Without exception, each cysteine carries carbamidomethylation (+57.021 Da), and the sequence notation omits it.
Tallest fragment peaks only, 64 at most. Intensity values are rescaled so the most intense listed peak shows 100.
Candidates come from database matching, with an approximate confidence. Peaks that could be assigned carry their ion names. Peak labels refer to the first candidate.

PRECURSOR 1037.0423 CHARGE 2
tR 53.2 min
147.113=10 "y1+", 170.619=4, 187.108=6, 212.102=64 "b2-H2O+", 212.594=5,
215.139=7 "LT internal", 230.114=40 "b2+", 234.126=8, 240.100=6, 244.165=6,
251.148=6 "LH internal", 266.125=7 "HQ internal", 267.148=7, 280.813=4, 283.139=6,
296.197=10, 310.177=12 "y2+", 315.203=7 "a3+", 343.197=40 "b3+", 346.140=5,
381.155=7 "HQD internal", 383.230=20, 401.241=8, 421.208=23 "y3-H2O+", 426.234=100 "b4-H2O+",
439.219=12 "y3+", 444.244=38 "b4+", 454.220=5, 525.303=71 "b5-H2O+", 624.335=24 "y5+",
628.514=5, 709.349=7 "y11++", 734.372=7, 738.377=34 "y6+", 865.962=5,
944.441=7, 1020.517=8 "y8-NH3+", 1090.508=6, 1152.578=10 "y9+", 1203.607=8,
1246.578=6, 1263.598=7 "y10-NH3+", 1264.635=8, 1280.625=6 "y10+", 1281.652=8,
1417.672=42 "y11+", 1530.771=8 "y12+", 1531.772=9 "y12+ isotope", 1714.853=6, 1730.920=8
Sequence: (+43.01)-SVLTVLHQDWLNGKEYK 0.98
Monoisotopic mass: 2072.0691 Da
Backbone bonds with an ion: 12 of 16
Neutral mass: 2072.070 Da
Order taken from the database: S1-V2, D9-L11, G13-K14

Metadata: The sample was sourced from Homo sapiens. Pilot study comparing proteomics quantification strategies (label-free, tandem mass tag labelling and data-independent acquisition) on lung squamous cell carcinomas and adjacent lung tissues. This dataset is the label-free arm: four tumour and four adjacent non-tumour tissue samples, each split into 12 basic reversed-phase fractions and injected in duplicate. Sample details: material: lung tissue; clinical group: lung squamous cell carcinoma tumor; method: label-free LC-MS/MS, Q Exactive, basic reversed-phase fractionation; fraction: bRPLC fraction 02. Spectra were acquired by HCD fragmentation.